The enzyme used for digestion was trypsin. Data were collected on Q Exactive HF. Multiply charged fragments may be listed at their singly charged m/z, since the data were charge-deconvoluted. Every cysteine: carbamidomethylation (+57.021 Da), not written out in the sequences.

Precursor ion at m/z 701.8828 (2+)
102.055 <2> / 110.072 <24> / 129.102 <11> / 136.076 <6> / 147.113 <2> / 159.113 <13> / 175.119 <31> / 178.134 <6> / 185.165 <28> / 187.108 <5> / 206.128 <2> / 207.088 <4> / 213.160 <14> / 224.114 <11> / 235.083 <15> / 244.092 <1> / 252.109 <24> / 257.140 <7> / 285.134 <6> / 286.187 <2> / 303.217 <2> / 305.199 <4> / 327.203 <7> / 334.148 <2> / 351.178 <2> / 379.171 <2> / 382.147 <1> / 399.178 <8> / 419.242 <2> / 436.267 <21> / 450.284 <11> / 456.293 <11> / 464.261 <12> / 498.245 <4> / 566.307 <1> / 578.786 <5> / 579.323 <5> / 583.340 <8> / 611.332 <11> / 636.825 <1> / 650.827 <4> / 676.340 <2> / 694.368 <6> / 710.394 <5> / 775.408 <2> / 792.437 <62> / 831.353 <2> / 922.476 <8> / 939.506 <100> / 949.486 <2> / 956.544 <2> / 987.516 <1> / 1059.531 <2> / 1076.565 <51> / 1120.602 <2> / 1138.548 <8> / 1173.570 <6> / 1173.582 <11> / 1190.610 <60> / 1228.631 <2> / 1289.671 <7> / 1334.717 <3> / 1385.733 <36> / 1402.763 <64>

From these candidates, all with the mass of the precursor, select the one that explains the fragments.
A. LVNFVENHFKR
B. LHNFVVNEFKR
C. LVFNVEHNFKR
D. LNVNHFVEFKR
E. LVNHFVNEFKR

Candidate E, LVNHFVNEFKR.

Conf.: 0.99
Peak assignments: 175.119 y1, 303.217 y2, 450.284 y3, 579.323 y4, 792.437 y6, 939.506 y7, 1076.565 y8, 1190.610 y9, 1289.671 y10, 213.160 b2, 327.203 b3, 464.261 b4, 611.332 b5, 710.394 b6, 286.187 y2-NH3, 676.340 y5-NH3, 775.408 y6-NH3, 922.476 y7-NH3, 1059.531 y8-NH3, 1173.582 y9-NH3, 636.825 y10-NH3++, 185.165 a2, 436.267 a4, 1402.763 prec, 224.114 internal NH-CO, 244.092 internal NE, 252.109 internal NH, 257.140 internal HF-CO, 285.134 internal HF, 351.178 internal VNH, 399.178 internal NHF, 498.245 internal VNHF, 102.055 imm E, 110.072 imm H